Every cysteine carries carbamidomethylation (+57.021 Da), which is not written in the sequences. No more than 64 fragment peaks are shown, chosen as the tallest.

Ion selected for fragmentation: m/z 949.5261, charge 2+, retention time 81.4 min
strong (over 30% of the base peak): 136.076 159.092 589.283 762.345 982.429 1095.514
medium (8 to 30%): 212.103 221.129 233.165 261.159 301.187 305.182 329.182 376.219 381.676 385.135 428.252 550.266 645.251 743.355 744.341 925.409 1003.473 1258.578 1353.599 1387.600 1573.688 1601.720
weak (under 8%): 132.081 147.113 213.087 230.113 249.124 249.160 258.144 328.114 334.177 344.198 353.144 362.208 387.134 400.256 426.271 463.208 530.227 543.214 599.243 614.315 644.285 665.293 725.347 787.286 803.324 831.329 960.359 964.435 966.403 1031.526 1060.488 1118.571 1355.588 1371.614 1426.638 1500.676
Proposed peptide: VAAALLQLSPEEESILSK [0.60]; alternatively none of these [0.40]
Peaks accounted for:
- y(1), 147.113
- b(5), 426.271
- y(9), 1031.526
- y(10), 1118.571

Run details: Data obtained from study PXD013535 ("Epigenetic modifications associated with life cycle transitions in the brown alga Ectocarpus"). Taxon: Ectocarpus siliculosus. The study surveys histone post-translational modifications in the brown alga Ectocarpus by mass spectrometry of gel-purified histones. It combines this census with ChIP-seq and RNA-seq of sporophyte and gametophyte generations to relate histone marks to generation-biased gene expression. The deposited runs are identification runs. Sample details: strain: Ec32; material: histones from isolated nuclei; extract: acid-extracted histones, SDS-PAGE gel band, protease digest. The protein sample was treated with trypsin for digestion. The instrument in this experiment was Q Exactive HF-X; ions were fragmented by HCD.